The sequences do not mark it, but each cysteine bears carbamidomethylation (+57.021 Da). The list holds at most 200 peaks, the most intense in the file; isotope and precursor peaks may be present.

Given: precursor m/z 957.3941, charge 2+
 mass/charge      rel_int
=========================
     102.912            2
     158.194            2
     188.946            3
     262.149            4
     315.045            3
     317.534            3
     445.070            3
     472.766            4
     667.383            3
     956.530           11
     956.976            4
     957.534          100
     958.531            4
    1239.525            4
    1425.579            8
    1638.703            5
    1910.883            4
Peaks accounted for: 262.15 [y2 +SR], 1239.53 [y10], 1425.58 [y12 +GE], 1638.70 [y14 +NV]
Proposed sequence: QM[+15.9949]NVGEDLENEDFDSR
How sure: 90%
PTMs: oxidation on M2
Chemical formula: C76H116N22O34S
Calculated mass: 1912.7745 Da
Mass error: -0.4 ppm
Bond coverage: 4 of 15
Taxon: Homo sapiens
Order not shown by the fragments: Q1-M2, N3-V4, G5-E6, D7-D14, S15-R16

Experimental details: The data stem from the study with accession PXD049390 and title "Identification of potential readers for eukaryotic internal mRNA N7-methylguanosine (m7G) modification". Derived from Homo sapiens. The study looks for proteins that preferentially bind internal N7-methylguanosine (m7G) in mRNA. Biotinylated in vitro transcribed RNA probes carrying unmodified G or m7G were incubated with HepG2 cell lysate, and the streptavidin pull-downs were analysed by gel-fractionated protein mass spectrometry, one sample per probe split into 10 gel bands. Experimental condition: strain: HepG2; material: cell lysate; extract: biotinylated RNA probe streptavidin pull-down; fraction: gel band 05. Proteins were proteolysed with trypsin. Data were collected on Orbitrap Fusion Lumos.